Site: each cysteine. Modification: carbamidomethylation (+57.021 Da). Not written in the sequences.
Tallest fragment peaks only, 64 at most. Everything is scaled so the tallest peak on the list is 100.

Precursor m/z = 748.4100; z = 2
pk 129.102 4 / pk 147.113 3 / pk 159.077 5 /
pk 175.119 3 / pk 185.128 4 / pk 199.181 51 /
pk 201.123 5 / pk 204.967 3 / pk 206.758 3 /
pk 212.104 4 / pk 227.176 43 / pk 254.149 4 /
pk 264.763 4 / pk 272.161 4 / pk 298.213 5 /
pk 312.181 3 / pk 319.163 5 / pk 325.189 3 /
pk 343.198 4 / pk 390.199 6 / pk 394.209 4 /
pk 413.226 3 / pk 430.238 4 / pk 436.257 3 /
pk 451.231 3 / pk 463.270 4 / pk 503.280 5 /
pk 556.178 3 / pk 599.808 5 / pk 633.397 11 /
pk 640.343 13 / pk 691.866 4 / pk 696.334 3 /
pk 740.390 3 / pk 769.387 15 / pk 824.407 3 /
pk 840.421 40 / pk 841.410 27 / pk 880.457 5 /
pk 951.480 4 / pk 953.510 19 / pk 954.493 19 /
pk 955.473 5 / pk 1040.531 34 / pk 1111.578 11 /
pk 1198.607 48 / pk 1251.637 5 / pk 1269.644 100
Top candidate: ILASASIAEHLAGDK [99%]
Mods: none | Formula: C65H110N18O22 | Monoisotopic mass: 1494.8042 Da | Explained intensity: 78% | Bond coverage: 13 of 14 | Source protein: Tetratricopeptide repeat protein 37 (LOC113507019, A0A7E5WZQ4) | Protein's organism: Trichoplusia ni | Observed mass: 1494.805 Da
Fragment ions: 1269.64 y(13)+; 199.18 a(2)+; 1198.61 y(12)+; 227.18 b(2)+; 840.42 y(8)+; 1040.53 y(10)+; 953.51 y(9)+; 769.39 y(7)+; 640.34 y(6)+; 1111.58 y(11)+; 390.20 y(4)+; 599.81 y(12)++; 1251.64 y(13)-H2O+; 319.16 y(3)+; 503.28 y(5)+; 298.21 b(3)+; 159.08 int(AS); 201.12 int(SI); 185.13 int(LA); 691.87 y(14)++; 343.20 int(LASA); 272.16 int(LAS); 254.15 int(LAS-H2O); 129.10 y(1)-H2O+; 451.23 int(IAEH); 147.11 y(1)+

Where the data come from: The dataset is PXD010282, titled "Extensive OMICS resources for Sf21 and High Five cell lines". Organisms in this study: Spodoptera frugiperda and Trichoplusia ni. Sample conditions: strain: High Five; material: cells; extract: tryptic peptides, high pH reversed-phase prefractionated; method: MaxQuant Andromeda peak list, HCD FTMS. Digestion of the proteins employed trypsin. Note that fragments of known charge are reported as if singly charged.